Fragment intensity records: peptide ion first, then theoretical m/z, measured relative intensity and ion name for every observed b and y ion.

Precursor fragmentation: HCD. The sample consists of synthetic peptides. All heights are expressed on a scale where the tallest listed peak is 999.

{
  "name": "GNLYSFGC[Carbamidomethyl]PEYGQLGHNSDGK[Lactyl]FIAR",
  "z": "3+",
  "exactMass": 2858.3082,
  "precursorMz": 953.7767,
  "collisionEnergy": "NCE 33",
  "mass": [1960.951,1863.898,1734.856,1571.792,1514.771,1386.712,1273.628,1216.607,1089.505,1079.548,980.979,965.505,932.453,878.473,867.932,786.400,763.446,706.425,693.860,637.318,608.807,535.251,506.309,448.219,359.240,285.156,246.156,175.119,172.072],
  "RelativeIntensity": [62,41,121,323,83,304,687,322,154,389,999,259,41,130,278,171,648,38,36,52,95,47,94,30,75,553,131,249,924],
  "ion": ["y17","y16","y15","y14","y13","y12","y11","y10","y19 2+","y9","y17 2+","y8","y16 2+","y7","y15 2+","y14 2+","y6","y5","y12 2+","y11 2+","y10 2+","b5","y4","b4","y3","b3","y2","y1","b2"]
}

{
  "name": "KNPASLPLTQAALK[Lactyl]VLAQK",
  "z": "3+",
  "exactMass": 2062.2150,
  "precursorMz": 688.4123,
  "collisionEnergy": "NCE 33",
  "mass": [1013.635,942.598,871.561,821.488,758.477,611.351,558.361,459.293,354.706,346.208,147.113],
  "RelativeIntensity": [533,809,601,418,620,999,640,656,413,765,593],
  "ion": ["y9","y8","y7","b8","y6","b6","y5","y4","b7 2+","y3","y1"]
}

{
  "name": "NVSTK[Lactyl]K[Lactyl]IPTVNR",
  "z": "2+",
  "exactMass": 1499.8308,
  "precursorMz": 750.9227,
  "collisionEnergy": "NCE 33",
  "mass": [1287.727,1099.647,899.531,699.415,586.331,301.151,289.162,214.119,175.119],
  "RelativeIntensity": [139,100,200,270,999,71,119,256,463],
  "ion": ["y10","y8","y7","y6","y5","b3","y2","b2","y1"]
}

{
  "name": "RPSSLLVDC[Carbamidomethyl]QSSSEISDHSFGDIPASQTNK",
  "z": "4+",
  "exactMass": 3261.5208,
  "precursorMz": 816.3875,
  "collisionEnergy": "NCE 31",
  "mass": [1546.717,1516.703,1264.617,1259.579,1255.540,1243.610,1203.037,1177.585,1118.012,1053.982,1043.479,1030.516,1028.519,1010.466,973.495,966.950,872.406,868.489,858.913,858.468,830.404,802.371,802.361,753.462,745.384,709.341,701.341,654.393,648.331,622.309,589.296,578.793,577.294,541.309,514.763,490.262,487.251,434.748,377.235,373.196,362.203,327.700,261.156,254.161,147.113,131.081],
  "RelativeIntensity": [29,24,12,93,106,18,135,75,155,77,59,95,144,177,26,87,12,312,19,39,21,124,124,270,999,24,133,520,161,121,7,24,166,328,8,139,57,8,98,311,251,99,54,30,257,18],
  "ion": ["b14","y14","y12","b23 2+","y23 2+","b11","b22 2+","y11","y21 2+","y20 2+","b19 2+","y10","b9","y19 2+","y9","y18 2+","b24 3+","b8","y16 2+","y8","b15 2+","y15 2+","b22 3+","b7","y7","b13 2+","y13 2+","b6","y6","b11 2+","y11 2+","b10 2+","y5","b5","b9 2+","y4","y9 2+","b8 2+","b7 2+","y7 2+","y3","b6 2+","y2","b2","y1","y2 2+"]
}

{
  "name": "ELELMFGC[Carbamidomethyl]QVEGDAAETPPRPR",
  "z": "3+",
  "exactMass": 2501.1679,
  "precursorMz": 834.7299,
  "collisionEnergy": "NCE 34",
  "mass": [1394.702,1166.591,1130.528,1109.570,1066.007,1009.465,994.543,943.944,923.506,870.410,852.469,841.899,820.391,761.884,723.426,697.855,648.321,622.378,583.799,525.326,497.775,485.261,372.177,362.217,311.693,272.172,243.134,175.119],
  "RelativeIntensity": [70,164,146,30,320,587,278,999,28,683,41,140,28,93,150,124,95,249,182,29,279,70,354,27,57,159,556,322],
  "ion": ["y13","y11","y20 2+","y10","y19 2+","y18 2+","y9","y17 2+","y8","y16 2+","y7","y15 2+","b7","y14 2+","y6","y13 2+","y12 2+","y5","y11 2+","y4","y9 2+","b4","b3","y6 2+","y5 2+","y2","b2","y1"]
}

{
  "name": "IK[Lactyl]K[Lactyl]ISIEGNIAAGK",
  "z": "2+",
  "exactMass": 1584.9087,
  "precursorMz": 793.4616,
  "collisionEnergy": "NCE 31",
  "mass": [1472.832,1272.716,1240.715,1127.631,1072.600,1013.588,959.516,956.566,872.484,827.524,759.400,736.920,720.409,636.862,630.357,627.408,620.861,573.336,564.319,514.324,480.261,478.787,459.293,346.208,314.207,275.171,204.134,147.113],
  "RelativeIntensity": [5,424,18,29,473,4,739,18,125,12,313,52,13,33,271,78,34,42,2,999,26,7,68,338,977,213,200,149],
  "ion": ["y13","y12","b10","b9","y11","b8","y10","b7","y9","b6","y8","y13 2+","b13 2+","y12 2+","y7","b4","b10 2+","y6","b9 2+","b3","y10 2+","b7 2+","y5","y4","b2","y3","y2","y1"]
}

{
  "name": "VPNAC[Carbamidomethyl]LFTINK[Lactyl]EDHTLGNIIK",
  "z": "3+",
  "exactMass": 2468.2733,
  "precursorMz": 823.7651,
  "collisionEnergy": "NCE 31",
  "mass": [1982.964,1814.965,1667.896,1566.849,1459.725,1453.765,1339.722,1162.091,1139.605,1049.007,1016.523,1010.563,991.986,964.528,963.475,907.986,895.536,834.452,802.392,783.928,758.477,727.386,670.364,657.429,655.323,570.306,544.345,542.239,505.785,487.324,448.272,382.208,373.281,329.218,311.171,260.197,197.128,187.144,147.113],
  "RelativeIntensity": [60,9,150,29,45,220,89,51,233,7,9,219,128,255,75,828,162,621,37,122,202,236,117,300,22,146,317,95,104,75,92,361,200,15,279,417,408,35,999],
  "ion": ["b17","y15","y14","y13","b12","y12","y11","b20 2+","y10","b18 2+","b9","y9","b17 2+","y16 2+","b16 2+","y15 2+","y8","y14 2+","b7","y13 2+","y7","y12 2+","y11 2+","y6","b6","y10 2+","y5","b5","y9 2+","y4","y8 2+","b4","y3","y6 2+","b3","y2","b2","y3 2+","y1"]
}